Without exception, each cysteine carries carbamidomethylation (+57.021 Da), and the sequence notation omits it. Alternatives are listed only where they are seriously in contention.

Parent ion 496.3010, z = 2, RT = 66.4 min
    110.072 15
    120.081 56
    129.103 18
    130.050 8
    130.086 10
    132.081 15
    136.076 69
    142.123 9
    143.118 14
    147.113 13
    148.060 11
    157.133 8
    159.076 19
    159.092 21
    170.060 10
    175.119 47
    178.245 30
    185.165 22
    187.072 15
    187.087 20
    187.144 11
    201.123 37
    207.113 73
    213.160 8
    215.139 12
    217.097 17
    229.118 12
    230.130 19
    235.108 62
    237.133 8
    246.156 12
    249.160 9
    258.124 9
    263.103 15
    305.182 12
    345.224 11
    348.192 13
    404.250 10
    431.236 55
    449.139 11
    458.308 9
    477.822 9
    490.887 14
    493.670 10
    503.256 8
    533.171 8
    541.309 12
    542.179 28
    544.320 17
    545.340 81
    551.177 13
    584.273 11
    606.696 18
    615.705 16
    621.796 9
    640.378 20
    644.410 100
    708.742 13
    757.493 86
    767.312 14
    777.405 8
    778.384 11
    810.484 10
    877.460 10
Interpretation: AYIVSLGIR
ID confidence: confident, 99%
Mods: none
Formula: C46H78N12O12
Theoretical neutral mass: 990.5862 Da
Explained intensity: 46%
Cleavages seen: 6 of 8
Measured neutral mass: 990.587 Da
Order taken from the database: A1-Y2, G7-I8
Assignments: {"y1+": 175.119, "y3+": 345.224, "y4+": 458.308, "y5+": 545.340, "y6+": 644.410, "y7+": 757.493, "b2+": 235.108, "b3+": 348.192, "b2-H2O+": 217.097, "a2+": 207.113, "int(IV-CO)": 185.165, "int(SL)": 201.123, "int(IV)": 213.160, "imm. Y": 136.076}

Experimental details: The sample comes from Moorella thermoacetica ATCC 39073. Proteins extracted with 1% SDS and 8 M urea, sonicated, trypsin digested, C18 spin column cleanup; EASY-nano-LC 1200 coupled to Orbitrap Fusion Lumos, DDA, label-free. Sample details: strain: ATCC 39073. Proteolysis was carried out with trypsin. Which instrument and fragmentation? Orbitrap Fusion Lumos and HCD.